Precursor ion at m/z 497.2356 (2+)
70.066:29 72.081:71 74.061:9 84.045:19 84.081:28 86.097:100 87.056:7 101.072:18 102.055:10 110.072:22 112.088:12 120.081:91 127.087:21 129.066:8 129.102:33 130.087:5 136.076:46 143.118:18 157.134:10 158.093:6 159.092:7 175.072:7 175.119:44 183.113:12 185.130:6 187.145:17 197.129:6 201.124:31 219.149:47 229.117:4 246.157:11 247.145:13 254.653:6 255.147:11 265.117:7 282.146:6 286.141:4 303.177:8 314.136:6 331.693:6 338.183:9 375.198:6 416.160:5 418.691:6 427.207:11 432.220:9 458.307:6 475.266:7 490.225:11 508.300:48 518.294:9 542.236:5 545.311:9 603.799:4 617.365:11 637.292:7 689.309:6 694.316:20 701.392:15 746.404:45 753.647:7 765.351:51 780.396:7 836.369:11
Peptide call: EVAGFDEAR, 99%
Modified residues: none
Chemical formula: C42H64N12O16
Error: +0.3 ppm
Intensity explained: 35%
Measured neutral mass: 992.457 Da
Ion assignments: {"imm. V": 72.081, "imm. E-H2O": 84.045, "a1": 102.055, "imm. R-NH3": 112.088, "imm. F": 120.081, "y1-NH3": 158.093, "y1": 175.119, "a2": 201.124, "b2": 229.117, "y2": 246.157, "b3-H2O": 282.146, "y3": 375.198, "y4": 490.225, "y5": 637.292, "y6": 694.316, "y7": 765.351}

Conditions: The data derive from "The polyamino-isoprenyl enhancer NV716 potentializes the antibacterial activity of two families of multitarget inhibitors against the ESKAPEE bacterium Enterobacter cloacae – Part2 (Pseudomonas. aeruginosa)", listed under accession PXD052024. Organism: Pseudomonas aeruginosa BWHPSA046. Sample details: strain: PAO1; material: total cell lysate; extract: streptavidin enrichment of desthiobiotin-clicked proteins. The peptides come from proteins digested with trypsin. Measurements were performed with Q Exactive Plus as the instrument. Where isotope peaks gave a fragment's charge, it was converted to its singly charged m/z.